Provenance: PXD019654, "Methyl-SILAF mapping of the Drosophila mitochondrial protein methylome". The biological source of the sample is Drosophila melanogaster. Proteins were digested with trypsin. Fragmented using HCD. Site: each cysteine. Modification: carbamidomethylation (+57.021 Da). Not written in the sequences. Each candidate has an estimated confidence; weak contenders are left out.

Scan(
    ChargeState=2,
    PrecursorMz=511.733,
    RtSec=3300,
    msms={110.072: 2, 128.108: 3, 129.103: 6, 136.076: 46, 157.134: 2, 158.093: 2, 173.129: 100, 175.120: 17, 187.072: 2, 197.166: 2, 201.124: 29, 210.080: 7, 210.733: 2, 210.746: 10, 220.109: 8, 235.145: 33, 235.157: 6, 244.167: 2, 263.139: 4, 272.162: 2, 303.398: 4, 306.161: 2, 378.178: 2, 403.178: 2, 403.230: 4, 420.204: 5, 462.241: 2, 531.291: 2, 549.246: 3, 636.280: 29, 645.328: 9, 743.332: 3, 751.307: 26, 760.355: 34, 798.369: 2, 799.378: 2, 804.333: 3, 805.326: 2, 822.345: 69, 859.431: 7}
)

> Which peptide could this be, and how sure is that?
#1 SLADSENMR [very strong]

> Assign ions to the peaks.
y_1-NH3 (158.09), a_2 (173.13), y_1 (175.12), int. AD (187.07), b_2 (201.12), a_3 (244.17), b_3 (272.16), y_2 (306.16), y_3-NH3 (403.18), y_3 (420.20), y_4 (549.25), y_5 (636.28), y_6 (751.31), y_7-H2O (804.33), y_7-NH3 (805.33), y_7 (822.35)

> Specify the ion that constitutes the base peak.
That peak, m/z 173.129, is a_2: the first 2 residues (SL), charge 1+, minus CO.

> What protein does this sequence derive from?
GrpE protein homolog, mitochondrial (Roe1, P48604), residues 79 to 87; number of other genes with the same peptide: 1.

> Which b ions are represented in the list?
b2 and b3.